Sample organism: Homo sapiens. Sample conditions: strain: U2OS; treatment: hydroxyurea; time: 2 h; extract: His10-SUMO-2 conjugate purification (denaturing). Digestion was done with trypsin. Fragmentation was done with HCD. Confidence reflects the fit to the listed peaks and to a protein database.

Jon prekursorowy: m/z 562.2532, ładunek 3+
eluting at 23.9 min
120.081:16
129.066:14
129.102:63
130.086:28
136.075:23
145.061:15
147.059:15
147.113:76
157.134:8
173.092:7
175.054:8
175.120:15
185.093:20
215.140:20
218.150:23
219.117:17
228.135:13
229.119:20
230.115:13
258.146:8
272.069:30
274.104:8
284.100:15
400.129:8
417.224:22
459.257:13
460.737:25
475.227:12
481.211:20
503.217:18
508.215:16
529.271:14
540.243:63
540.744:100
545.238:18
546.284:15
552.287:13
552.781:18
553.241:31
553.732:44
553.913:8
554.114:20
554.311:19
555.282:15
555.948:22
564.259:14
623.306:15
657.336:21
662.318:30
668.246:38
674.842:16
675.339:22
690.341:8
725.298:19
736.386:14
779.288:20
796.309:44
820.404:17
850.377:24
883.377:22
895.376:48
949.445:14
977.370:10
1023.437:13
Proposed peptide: M[+15.9949]VTSAGVQVQC[+57.0215]NSC[+57.0215]K, probability 90%
Modified residues: oxidation on M1, carbamidomethylation on C11 and carbamidomethylation on C14; Formula: C65H113N21O25S3; Share of listed intensity explained: 33%; Cleavages seen: 6 of 14; Protein's organism: Homo sapiens
Labelled peaks: 147.113 y1 +K | 508.215 y4 +NSC[+57.0215] | 668.246 y5 +C[+57.0215] | 796.309 y6 +Q | 895.376 y7 +V | 1023.437 y8 +Q | 662.318 b7 | 129.102 y1-H2O | 130.086 y1-NH3 | 779.288 y6-NH3 | 503.217 y8-H2O^2 | 553.241 y9-NH3^2 | 545.238 b6-H2O | 219.117 a2 | 228.135 int(AGV)